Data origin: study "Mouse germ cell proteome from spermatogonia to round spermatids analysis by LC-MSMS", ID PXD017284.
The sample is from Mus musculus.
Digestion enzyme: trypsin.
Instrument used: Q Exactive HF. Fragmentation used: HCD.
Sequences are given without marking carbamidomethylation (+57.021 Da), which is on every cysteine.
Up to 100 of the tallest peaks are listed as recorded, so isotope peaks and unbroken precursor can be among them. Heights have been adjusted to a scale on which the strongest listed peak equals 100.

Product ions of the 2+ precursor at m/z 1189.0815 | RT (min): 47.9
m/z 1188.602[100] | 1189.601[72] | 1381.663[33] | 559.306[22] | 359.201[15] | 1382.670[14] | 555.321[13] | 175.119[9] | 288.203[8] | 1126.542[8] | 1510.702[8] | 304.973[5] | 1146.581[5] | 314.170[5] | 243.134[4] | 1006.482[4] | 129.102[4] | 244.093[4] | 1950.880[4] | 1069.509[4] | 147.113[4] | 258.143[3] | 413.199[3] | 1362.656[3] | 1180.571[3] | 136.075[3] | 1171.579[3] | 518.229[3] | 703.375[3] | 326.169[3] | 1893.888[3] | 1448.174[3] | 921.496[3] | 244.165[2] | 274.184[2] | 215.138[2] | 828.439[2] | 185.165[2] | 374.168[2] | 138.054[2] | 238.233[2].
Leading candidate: ELALGPSAQEPSAGPSGSGEPVPSR (prob. 0.99)
Modifications: none | Molecular formula: C100H161N29O38 | Theoretical neutral mass: 2376.1557 Da | Mass error: -3.1 ppm | Intensity explained: 32% | Cleavages seen: 12 of 24 | Species: Mus musculus | Residues whose order the peaks leave open: E1-L2, P6-Q9, P11-S12, P15-E20, P21-V22, P23-S24
Assignments:
175.119	y1
215.138	a2
243.134	b2
314.170	b3
326.169	internal EPV
359.201	y3
555.321	y5
1069.509	y11
1126.542	y12
1180.571	b12
1381.663	y15
1382.670	y15 13C
1510.702	y16
1893.888	y20
1950.880	y21